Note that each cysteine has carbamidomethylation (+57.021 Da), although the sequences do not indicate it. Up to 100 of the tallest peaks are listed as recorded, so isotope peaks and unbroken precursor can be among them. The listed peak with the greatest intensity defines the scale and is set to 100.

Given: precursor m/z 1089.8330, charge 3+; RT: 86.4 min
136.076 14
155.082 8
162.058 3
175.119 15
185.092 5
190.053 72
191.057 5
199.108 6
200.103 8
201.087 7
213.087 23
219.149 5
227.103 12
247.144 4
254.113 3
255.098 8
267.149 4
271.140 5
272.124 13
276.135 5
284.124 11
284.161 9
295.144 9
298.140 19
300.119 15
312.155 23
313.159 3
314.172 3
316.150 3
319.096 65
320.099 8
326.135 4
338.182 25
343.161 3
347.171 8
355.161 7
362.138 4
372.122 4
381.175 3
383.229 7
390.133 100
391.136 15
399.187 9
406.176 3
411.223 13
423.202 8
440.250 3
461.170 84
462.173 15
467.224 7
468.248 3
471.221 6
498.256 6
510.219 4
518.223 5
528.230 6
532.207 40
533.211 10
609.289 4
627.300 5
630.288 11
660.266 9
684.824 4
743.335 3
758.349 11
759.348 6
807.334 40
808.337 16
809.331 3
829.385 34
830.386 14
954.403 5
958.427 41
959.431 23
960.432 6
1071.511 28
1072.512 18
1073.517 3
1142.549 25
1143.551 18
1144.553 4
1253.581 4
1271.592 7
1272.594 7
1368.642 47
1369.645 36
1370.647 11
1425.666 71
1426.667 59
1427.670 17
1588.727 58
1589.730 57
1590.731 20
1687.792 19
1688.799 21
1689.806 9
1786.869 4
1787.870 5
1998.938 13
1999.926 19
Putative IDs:
1) (ac)-M(ox)EAAAQFFVESPDVVYGPEAIEAQYEYR (99%)
PTMs: acetylation on the N-terminus and oxidation on M1 | Formula: C148H211N33O49S | Calculated monoisotopic mass: 3266.4754 Da | Precursor mass error: +0.5 ppm | Bond coverage: 24 of 27 | Taxon: Homo sapiens | Observed mass: 3266.477 Da | Residues the ladder does not order: V9-S11, P12-D13
Assignments:
- 136.08: immonium Y
- 155.08: internal-GP
- 162.06: a1
- 175.12: y1
- 185.09: internal-SP
- 190.05: b1
- 191.06: b1 iso1
- 199.11: internal-PE-CO
- 200.10: internal-AQ
- 201.09: internal-EA
- 213.09: internal-PD
- 219.15: internal-FV-CO
- 227.10: internal-PE
- 247.14: internal-FV
- 254.11: internal-EAA-H2O
- 255.10: b2-CH4SO
- 267.15: internal-FF-CO
- 271.14: internal-AAQ
- 272.12: internal-EAA
- 276.14: internal-QF
- 284.12: internal-GPE
- 295.14: internal-FF
- 298.14: internal-PEA
- 300.12: internal-SPD
- 312.16: internal-PDV
- 313.16: internal-PDV iso1
- 314.17: internal-DVV
- 316.15: internal-VES
- 319.10: b2
- 320.10: b2 iso1
- 326.14: b3-CH4SO
- 338.18: y2
- 343.16: internal-EAAA
- 347.17: internal-AQF
- 355.16: internal-GPEA
- 362.14: a3
- 372.12: b3-H2O
- 390.13: b3
- 391.14: b3 iso1
- 399.19: internal-SPDV
- 411.22: internal-PDVV
- 423.20: internal-QFF
- 461.17: b4
- 462.17: b4 iso1
- 467.22: y3
- 532.21: b5
- 533.21: b5 iso1
- 627.30: y10-H2O^2
- 630.29: y4
- 660.27: b6
- 684.82: y11^2
- 743.34: b7-CH4SO
- 758.35: y5
- 759.35: y5 iso1
- 807.33: b7
- 808.34: b7 iso1
- 829.39: y6
- 830.39: y6 iso1
- 954.40: b8
- 958.43: y7
- 959.43: y7 iso1
- 960.43: y7 iso2
- 1071.51: y8
- 1072.51: y8 iso1
- 1073.52: y8 iso2
- 1142.55: y9
- 1143.55: y9 iso1
- 1144.55: y9 iso2
- 1253.58: y10-H2O
- 1271.59: y10
- 1272.59: y10 iso1
- 1368.64: y11
- 1369.65: y11 iso1
- 1370.65: y11 iso2
- 1425.67: y12
- 1426.67: y12 iso1
- 1427.67: y12 iso2
- 1588.73: y13
- 1589.73: y13 iso1
- 1590.73: y13 iso2
- 1687.79: y14
- 1688.80: y14 iso1
- 1689.81: y14 iso2
- 1786.87: y15
- 1787.87: y15 iso1
- 1998.94: y17
- 1999.93: y17 iso1

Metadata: The sample comes from Homo sapiens. The digestion used trypsin. Fragmentation was done with HCD.